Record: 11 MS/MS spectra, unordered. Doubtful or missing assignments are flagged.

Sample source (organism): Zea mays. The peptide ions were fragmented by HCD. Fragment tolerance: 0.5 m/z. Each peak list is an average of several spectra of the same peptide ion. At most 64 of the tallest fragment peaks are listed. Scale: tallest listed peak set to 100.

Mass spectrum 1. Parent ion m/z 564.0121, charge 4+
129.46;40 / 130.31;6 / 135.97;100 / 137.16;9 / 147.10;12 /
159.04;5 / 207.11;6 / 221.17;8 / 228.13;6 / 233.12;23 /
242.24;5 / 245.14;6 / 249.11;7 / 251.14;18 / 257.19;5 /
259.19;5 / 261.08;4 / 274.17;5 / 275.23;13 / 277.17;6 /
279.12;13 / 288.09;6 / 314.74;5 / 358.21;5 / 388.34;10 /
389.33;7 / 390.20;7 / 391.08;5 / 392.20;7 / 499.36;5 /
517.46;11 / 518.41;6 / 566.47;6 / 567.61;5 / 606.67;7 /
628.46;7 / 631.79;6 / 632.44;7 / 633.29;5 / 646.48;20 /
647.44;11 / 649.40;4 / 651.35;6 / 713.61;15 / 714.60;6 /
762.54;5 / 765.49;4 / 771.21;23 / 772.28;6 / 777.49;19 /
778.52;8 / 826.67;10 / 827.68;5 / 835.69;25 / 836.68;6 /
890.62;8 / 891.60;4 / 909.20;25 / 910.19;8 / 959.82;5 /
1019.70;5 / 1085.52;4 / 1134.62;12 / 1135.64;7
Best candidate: YDGTFEDYKDELMEEIKK, 99%
Fragment annotation: 147.10 y(1) | 275.23 y(2) | 388.34 y(3) | 517.46 y(4) | 259.19 y(4)++ | 646.48 y(5) | 777.49 y(6) | 890.62 y(7) | 1019.70 y(8) | 1134.62 y(9) | 713.61 y(11)++ | 771.21 y(12)++ | 835.69 y(13)++ | 909.20 y(14)++ | 279.12 b(2) | 499.36 y(4)-H2O | 628.46 y(5)-H2O | 826.67 y(13)-H2O++ | 261.08 b(2)-H2O | 251.14 a(2) | 135.97 imm Y | 647.44 y(5) iso1 | 778.52 y(6) iso1 | 891.60 y(7) iso1 | 1135.64 y(9) iso1

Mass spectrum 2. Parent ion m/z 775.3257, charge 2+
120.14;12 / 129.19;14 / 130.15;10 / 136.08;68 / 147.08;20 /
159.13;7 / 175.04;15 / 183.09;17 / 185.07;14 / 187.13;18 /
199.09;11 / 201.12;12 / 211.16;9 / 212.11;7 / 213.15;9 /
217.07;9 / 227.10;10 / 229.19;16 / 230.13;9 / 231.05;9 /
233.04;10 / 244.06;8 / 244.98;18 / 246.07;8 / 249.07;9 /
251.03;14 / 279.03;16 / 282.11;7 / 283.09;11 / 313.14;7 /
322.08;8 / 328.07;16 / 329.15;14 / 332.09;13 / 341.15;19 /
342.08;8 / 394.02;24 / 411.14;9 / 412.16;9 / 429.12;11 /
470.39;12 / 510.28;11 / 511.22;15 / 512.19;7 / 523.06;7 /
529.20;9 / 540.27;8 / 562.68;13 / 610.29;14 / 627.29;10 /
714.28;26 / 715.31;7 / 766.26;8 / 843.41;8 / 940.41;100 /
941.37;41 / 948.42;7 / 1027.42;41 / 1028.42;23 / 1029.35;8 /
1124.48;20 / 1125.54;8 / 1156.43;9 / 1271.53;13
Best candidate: YDDESPESSAFFR, 99%
Fragment annotation: 175.04 y(1) | 322.08 y(2) | 540.27 y(4) | 627.29 y(5) | 714.28 y(6) | 843.41 y(7) | 940.41 y(8) | 1027.42 y(9) | 1156.43 y(10) | 1271.53 y(11) | 279.03 b(2) | 394.02 b(3) | 523.06 b(4) | 251.03 a(2) | 610.29 y(5)-NH3 or b(5) | 766.26 p-H2O++ | 120.14 imm F | 715.31 y(6) iso1 | 941.37 y(8) iso1 | 1028.42 y(9) iso1

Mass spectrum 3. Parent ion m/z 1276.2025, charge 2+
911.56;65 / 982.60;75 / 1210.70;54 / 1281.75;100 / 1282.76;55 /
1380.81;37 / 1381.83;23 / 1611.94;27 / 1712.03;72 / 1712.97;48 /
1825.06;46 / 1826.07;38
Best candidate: VTNTPDVLTDDVADLAVGLAIAVLR, 90%
Fragment annotation: 911.56 y(9) | 982.60 y(10) | 1210.70 y(12) | 1281.75 y(13) | 1380.81 y(14) | 1712.03 y(17) | 1825.06 y(18) | 1282.76 y(13) iso1 | 1381.83 y(14) iso1 | 1712.97 y(17) iso1 | 1826.07 y(18) iso1

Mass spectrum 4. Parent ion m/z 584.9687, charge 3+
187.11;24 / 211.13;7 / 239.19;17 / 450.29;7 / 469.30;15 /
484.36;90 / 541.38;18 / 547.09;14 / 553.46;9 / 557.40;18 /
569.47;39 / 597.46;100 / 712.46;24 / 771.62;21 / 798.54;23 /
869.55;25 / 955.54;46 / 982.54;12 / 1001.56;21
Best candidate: VREVLNSSDVWSAYK, 60%
Fragment annotation: 955.54 y(8) | 484.36 b(4) | 597.46 b(5) | 798.54 b(7) | 450.29 y(4)-H2O | 469.30 y(8)-H2O++ | 239.19 b(2)-NH3 | 982.54 b(9)-H2O | 541.38 b(10)-H2O++ | 569.47 a(5)

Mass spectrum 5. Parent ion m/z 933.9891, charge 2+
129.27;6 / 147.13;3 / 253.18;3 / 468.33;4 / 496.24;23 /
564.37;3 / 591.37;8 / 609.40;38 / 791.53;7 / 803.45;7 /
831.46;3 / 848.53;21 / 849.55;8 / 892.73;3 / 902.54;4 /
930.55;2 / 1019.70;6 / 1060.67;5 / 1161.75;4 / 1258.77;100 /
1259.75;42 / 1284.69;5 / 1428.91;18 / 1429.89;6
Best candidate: VSDHGLPTLVGPSFSPTR, 90%
Fragment annotation: 791.53 y(7) | 848.53 y(8) | 1060.67 y(10) | 1161.75 y(11) | 1258.77 y(12) | 1428.91 y(14) | 496.24 b(5) | 609.40 b(6) | 1019.70 b(10) | 831.46 y(8)-NH3 | 930.55 y(9)-NH3 | 591.37 b(6)-H2O | 902.54 b(9)-H2O | 468.33 a(5) | 892.73 a(9) | 849.55 y(8) iso1 | 1259.75 y(12) iso1 | 1429.89 y(14) iso1

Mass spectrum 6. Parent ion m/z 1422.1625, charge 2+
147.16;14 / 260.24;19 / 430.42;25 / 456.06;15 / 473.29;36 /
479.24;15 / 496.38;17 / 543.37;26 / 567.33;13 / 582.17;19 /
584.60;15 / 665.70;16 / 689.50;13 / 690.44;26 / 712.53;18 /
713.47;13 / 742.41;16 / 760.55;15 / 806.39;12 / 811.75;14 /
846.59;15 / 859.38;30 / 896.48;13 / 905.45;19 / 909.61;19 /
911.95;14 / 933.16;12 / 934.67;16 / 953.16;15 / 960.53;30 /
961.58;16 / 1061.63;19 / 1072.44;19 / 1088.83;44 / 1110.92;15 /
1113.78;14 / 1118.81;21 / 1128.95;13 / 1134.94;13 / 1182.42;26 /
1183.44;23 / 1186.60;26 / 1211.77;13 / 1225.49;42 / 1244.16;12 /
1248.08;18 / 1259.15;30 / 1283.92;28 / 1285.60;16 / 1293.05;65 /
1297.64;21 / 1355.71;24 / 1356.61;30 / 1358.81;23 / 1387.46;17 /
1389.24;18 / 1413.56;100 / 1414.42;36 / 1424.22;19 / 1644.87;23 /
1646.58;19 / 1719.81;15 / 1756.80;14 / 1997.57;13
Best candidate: YSVEESQSSSDRPTSDQTGISENVLK, 90%
Fragment annotation: 147.16 y(1) | 260.24 y(2) | 473.29 y(4) | 689.50 y(6) | 859.38 y(8) | 960.53 y(9) | 1088.83 y(10) | 1644.87 y(15) | 1118.81 y(21)++ | 479.24 b(4) | 1355.71 b(12) | 1293.05 b(24)++ | 1186.60 y(11)-NH3 | 806.39 b(7)-NH3 | 1182.42 b(11)-NH3 | 1413.56 p-H2O++ | 961.58 y(9) iso1 | 1183.44 b(11)-NH3 iso1

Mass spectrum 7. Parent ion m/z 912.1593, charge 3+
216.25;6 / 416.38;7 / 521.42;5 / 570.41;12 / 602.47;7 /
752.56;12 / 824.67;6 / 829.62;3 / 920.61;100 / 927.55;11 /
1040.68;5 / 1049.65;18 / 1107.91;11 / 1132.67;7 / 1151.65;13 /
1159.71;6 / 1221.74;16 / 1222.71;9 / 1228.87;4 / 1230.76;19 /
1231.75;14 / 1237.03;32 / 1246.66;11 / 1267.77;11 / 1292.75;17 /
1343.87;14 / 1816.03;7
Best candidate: YVTSDIQRPVAIVAATEPAHAQAAVR, 90%
Fragment annotation: 416.38 y(4) | 752.56 y(7) | 920.61 y(9) | 1049.65 y(10) | 1221.74 y(12) | 1292.75 y(13) | 1237.03 y(24)++ | 1159.71 b(10) | 1230.76 b(11) | 1343.87 b(12) | 1132.67 y(11)-H2O | 602.47 y(12)-H2O++ | 1222.71 y(12) iso1 | 1231.75 b(11) iso1

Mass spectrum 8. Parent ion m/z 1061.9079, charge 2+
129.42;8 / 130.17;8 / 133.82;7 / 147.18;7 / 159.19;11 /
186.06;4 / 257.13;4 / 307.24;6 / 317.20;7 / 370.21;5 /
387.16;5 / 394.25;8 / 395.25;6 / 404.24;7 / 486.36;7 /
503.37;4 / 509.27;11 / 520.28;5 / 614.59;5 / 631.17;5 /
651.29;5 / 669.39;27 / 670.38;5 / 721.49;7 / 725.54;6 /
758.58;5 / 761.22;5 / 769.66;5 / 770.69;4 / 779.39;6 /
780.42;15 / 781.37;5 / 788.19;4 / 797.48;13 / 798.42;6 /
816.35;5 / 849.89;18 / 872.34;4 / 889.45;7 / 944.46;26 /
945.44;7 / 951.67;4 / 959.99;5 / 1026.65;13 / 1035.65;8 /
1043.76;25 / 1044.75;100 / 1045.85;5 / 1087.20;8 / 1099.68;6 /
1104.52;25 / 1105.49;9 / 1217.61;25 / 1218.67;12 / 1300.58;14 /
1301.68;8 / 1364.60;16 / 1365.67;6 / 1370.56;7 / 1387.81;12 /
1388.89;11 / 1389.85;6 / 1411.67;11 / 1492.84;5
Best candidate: WSNDQQM[+15.9949]LC[+57.0215]FQC[+57.0215]DSC[+57.0215]K, 99%
Fragment annotation: 147.18 y(1) | 307.24 y(2) | 394.25 y(3) | 509.27 y(4) | 669.39 y(5) | 797.48 y(6) | 944.46 y(7) | 1104.52 y(8) | 1217.61 y(9) | 1364.60 y(10) | 503.37 b(4) | 130.17 y(1)-NH3 | 651.29 y(5)-H2O | 779.39 y(6)-H2O | 780.42 y(6)-NH3 | 959.99 y(15)-H2O++ | 370.21 b(3)-H2O | 486.36 b(4)-NH3 | 889.45 b(7)-NH3 | 670.38 y(5) iso1 | 781.37 y(6)-NH3 iso1 | 798.42 y(6) iso1 | 945.44 y(7) iso1 | 1105.49 y(8) iso1 | 1218.67 y(9) iso1 | 1365.67 y(10) iso1

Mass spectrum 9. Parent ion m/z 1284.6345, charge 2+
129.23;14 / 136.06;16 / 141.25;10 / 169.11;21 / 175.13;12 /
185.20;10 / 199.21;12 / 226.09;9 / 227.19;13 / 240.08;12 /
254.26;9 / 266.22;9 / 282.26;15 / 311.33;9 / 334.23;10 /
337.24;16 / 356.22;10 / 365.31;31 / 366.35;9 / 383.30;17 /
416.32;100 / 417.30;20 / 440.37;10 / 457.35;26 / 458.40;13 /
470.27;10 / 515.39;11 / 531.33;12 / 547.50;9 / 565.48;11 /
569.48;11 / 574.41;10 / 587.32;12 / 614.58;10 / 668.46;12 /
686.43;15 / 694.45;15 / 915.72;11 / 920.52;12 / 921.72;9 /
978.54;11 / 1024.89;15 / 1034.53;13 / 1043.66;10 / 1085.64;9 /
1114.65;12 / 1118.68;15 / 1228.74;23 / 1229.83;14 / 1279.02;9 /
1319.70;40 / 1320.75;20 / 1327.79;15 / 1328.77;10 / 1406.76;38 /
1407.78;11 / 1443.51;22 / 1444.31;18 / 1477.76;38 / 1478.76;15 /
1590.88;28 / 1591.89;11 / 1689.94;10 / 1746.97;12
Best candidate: YEPALTFGVIASPESNVVYDPSGR, 90%
Fragment annotation: 175.13 y(1) | 416.32 y(4) | 531.33 y(5) | 694.45 y(6) | 1319.70 y(12) | 1406.76 y(13) | 1477.76 y(14) | 1590.88 y(15) | 1689.94 y(16) | 1746.97 y(17) | 574.41 b(5) | 978.54 b(9) | 417.30 y(4) iso1 | 1320.75 y(12) iso1 | 1407.78 y(13) iso1 | 1478.76 y(14) iso1 | 1591.89 y(15) iso1

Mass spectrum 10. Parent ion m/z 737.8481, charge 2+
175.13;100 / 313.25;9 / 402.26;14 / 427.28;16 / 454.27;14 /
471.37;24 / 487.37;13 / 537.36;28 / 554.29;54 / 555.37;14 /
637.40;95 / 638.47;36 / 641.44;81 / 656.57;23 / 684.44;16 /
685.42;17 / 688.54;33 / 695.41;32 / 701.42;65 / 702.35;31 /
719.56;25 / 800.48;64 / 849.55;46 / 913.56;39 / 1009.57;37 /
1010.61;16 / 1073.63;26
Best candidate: VSTNC[+57.0215]LVM[+15.9949]QNHR, 99%
Fragment annotation: 175.13 y(1) | 554.29 y(4) | 701.42 y(5) | 800.48 y(6) | 913.56 y(7) | 1073.63 y(8) | 688.54 y(11)++ | 402.26 b(4) | 684.44 y(5)-NH3 | 537.36 y(4)-NH3 or y(8)++ | 555.37 y(4) iso1 | 702.35 y(5) iso1

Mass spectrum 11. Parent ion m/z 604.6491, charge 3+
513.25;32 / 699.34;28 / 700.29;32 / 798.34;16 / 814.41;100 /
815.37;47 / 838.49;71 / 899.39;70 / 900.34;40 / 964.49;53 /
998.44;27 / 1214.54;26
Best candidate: VTIFHWDVPQALEEK, 60%
Fragment annotation: 814.41 y(7) | 1214.54 y(10) | 899.39 b(7) | 998.44 b(8) | 699.34 y(6)-H2O | 700.29 y(6)-NH3 | 798.34 y(13)-NH3++ | 815.37 y(7) iso1 | 900.34 b(7) iso1